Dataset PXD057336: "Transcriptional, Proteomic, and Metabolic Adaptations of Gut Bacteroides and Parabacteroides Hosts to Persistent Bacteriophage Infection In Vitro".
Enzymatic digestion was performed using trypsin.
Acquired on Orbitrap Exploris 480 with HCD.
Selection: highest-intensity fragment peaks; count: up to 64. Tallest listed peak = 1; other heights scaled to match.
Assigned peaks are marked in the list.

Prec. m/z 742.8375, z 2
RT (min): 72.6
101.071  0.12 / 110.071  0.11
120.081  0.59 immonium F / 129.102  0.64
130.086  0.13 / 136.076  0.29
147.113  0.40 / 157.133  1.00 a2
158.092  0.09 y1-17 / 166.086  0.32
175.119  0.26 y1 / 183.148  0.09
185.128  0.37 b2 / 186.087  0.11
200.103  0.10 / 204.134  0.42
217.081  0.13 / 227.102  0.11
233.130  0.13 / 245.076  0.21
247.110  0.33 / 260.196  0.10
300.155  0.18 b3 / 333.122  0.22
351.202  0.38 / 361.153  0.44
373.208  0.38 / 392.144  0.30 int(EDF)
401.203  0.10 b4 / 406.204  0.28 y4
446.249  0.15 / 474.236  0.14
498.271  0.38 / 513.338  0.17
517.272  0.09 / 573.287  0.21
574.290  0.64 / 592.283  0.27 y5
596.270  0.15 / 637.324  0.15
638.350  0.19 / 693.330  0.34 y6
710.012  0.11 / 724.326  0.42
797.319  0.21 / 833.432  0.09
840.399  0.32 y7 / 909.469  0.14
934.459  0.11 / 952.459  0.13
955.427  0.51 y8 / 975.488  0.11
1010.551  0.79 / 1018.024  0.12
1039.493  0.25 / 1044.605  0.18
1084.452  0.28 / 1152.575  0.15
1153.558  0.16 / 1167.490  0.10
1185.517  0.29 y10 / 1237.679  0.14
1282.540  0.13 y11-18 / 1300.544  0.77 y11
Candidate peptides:
1. AIDTEDFTWGSSR, 99%
Modifications: none
Calculated monoisotopic mass: 1483.6579 Da
Bonds covered: 9 of 12
Probably co-isolated: VM(ox)NLPEGIAGIPEK (2+), giving 147.11 is y1, 247.11 is b2, 361.15 is b3, 373.21 is y3, 474.24 is b4, 1010.55 is y10, 1237.68 is y12